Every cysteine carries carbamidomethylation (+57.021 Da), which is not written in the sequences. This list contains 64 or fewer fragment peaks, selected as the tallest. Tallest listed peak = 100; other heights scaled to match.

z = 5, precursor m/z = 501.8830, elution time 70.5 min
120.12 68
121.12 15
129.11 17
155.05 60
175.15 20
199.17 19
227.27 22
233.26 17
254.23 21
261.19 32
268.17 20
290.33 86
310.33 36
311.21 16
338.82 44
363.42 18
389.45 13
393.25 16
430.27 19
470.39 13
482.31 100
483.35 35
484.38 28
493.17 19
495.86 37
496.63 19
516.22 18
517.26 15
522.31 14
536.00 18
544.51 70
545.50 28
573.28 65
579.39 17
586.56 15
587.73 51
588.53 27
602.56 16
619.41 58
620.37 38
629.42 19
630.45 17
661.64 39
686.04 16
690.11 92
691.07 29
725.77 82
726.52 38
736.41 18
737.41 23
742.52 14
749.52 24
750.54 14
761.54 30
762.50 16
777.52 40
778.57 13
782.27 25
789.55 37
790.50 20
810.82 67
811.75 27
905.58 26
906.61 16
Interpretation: DRPLPPLPGLAGFSPPRPHVGTAR
Posterior probability: 99%
Modified residues: none; Chemical formula: C114H181N35O29; Precursor error: +0.9 ppm; Matched intensity: 48%; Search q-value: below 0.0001; Stretches of unproven order: D1-L4, F13-S14, P16-R17, P18-A23
Peak identities: 175.15 -> y1; 737.41 -> y7; 495.86 -> y9^2; 544.51 -> y10^2; 661.64 -> y12^2; 690.11 -> y13^2; 725.77 -> y14^2; 782.27 -> y15^2; 810.82 -> y16^2; 573.28 -> y17^3; 482.31 -> b4; 579.39 -> b5; 290.33 -> b5^2; 338.82 -> b6^2; 789.55 -> b7; 749.52 -> b15-H2O^2; 120.12 -> immonium F; 483.35 -> b4 iso1; 790.50 -> b7 iso1

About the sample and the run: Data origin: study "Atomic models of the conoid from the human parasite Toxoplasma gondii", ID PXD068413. Species: Toxoplasma gondii. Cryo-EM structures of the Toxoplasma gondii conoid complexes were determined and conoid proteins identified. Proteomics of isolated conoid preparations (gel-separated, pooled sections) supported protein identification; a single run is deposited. Proteolysis was carried out with trypsin. The measurements were made on Orbitrap Eclipse. Expect fragment mass errors of up to 0.5 m/z.